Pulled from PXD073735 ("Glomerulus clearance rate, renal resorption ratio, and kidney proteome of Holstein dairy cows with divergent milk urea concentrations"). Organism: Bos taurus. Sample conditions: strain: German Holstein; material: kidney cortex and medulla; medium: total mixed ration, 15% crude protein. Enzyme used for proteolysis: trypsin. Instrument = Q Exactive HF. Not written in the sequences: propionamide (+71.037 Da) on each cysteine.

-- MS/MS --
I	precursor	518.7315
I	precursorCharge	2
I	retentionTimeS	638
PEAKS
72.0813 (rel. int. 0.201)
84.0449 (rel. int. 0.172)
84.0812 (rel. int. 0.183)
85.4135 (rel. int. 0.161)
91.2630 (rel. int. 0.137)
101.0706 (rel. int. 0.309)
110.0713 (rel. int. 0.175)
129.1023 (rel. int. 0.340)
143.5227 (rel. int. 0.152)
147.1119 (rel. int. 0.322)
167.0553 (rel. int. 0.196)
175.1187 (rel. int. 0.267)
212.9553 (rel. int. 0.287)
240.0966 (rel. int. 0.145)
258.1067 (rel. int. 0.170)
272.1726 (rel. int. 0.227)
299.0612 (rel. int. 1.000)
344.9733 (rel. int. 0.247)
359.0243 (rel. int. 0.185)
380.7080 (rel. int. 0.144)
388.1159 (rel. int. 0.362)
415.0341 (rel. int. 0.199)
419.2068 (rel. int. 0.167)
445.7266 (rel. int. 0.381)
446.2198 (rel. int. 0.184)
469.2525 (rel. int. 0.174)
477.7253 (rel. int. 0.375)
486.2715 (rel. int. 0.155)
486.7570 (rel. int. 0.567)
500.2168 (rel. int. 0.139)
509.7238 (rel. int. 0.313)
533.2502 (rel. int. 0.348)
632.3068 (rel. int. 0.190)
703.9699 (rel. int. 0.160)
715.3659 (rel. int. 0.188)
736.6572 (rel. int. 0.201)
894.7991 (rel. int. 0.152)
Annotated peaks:
72.08 → V immonium
84.04 → E-H2O immonium
101.07 → a1
175.12 → y1
240.10 → b2-H2O
258.11 → b2
272.17 → y2
388.12 → b3-NH3
419.21 → y3
469.25 → y4-CH4SO
509.72 → prec-H2O^2
533.25 → y4
632.31 → y5
Peptide: QEM[+15.9949]VNM[+15.9949]PR, probability 99%
Molecular formula: C40H69N13O15S2; Calculated monoisotopic mass: 1035.4478 Da; Mass error: +0.7 ppm; Matched intensity: 33%; Cleavages seen: 6 of 7; Taxon: Bos taurus; Residues whose order the peaks leave open: Q1-E2